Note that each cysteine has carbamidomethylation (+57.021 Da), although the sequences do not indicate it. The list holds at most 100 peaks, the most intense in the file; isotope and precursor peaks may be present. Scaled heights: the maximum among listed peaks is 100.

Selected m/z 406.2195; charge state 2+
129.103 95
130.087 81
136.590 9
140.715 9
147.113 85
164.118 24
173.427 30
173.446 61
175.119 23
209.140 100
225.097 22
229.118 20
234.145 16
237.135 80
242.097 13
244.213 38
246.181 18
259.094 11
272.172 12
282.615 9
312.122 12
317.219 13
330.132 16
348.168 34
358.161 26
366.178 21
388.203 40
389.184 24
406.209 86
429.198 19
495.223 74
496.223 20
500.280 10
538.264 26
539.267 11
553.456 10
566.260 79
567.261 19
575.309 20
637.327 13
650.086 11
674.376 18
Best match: HVEEAVK [0.99]
Modifications: none; Calculated mass: 810.4236 Da; Matched intensity: 66%; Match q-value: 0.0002; Taxon: Mus musculus; Precursor neutral mass: 810.424 Da
Peaks accounted for: a2 at 209.140 | y1-18 at 129.103 | y1 at 147.113 | y1-17 at 130.087 | b2 at 237.135 | b5 at 566.260 | b4 at 495.223 | b3-18 at 348.168 | internal VEE at 358.161 | a5 at 538.264 | b3 at 366.178 | b4 iso1 at 496.223 | internal VE at 229.118 | y5 at 575.309 | internal VEEA at 429.198 | b5 iso1 at 567.261 | y2 at 246.181 | y6 at 674.376 | internal EEA at 330.132 | y3 at 317.219 | internal EEA-18 at 312.122 | internal EE at 259.094 | a5 iso1 at 539.267

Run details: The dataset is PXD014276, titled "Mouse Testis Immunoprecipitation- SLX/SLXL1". Species: Mus musculus. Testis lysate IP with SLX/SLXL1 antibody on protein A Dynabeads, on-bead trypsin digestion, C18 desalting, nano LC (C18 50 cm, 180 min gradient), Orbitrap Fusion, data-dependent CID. Sample details: material: testis lysate; treatment: SLX/SLXL1 antibody immunoprecipitation. Enzyme: trypsin. Fragmentation: HCD.